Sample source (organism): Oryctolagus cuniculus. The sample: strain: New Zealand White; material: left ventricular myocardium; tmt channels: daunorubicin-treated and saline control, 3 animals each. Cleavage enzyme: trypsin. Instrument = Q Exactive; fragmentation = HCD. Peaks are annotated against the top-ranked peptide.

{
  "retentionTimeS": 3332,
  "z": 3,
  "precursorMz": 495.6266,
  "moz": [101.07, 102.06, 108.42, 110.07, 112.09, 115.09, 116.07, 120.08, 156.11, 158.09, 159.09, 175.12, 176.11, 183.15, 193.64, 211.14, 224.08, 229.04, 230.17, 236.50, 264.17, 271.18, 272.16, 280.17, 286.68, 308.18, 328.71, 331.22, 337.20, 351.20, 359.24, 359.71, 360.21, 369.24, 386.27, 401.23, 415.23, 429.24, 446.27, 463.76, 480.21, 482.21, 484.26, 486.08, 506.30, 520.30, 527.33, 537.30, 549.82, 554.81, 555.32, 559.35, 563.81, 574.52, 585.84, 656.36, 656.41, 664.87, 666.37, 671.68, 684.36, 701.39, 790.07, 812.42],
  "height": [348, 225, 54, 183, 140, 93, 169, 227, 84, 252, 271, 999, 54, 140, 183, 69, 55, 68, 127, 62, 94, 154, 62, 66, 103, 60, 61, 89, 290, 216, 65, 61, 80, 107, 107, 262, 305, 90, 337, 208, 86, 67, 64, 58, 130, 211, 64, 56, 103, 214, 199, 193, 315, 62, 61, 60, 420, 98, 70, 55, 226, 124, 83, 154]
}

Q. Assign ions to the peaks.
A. 101.07 -> imm(Q) | 102.06 -> imm(E) | 112.09 -> imm(R-NH3) | 158.09 -> y1-NH3 | 159.09 -> imm(W) | 175.12 -> y1 | 183.15 -> PL-CO internal | 193.64 -> b1^2 | 211.14 -> PL internal | 230.17 -> cleaved tag | 271.18 -> y2-NH3 | 272.16 -> LSA internal | 286.68 -> b2^2 | 328.71 -> y6^2 | 351.20 -> b3^2 | 359.24 -> y3 | 386.27 -> b1 | 415.23 -> b4^2 | 429.24 -> y4-NH3 | 446.27 -> y4 | 463.76 -> b5^2 | 520.30 -> b6^2 | 554.81 -> b7-H2O^2 | 559.35 -> y5 | 563.81 -> b7^2 | 656.41 -> y6 | 684.36 -> b3-NH3 | 701.39 -> b3 | 812.42 -> b4-NH3

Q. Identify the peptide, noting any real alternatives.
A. [TMT6plex]-RWEQPLSALR
Assignment confidence: strong
Next best: none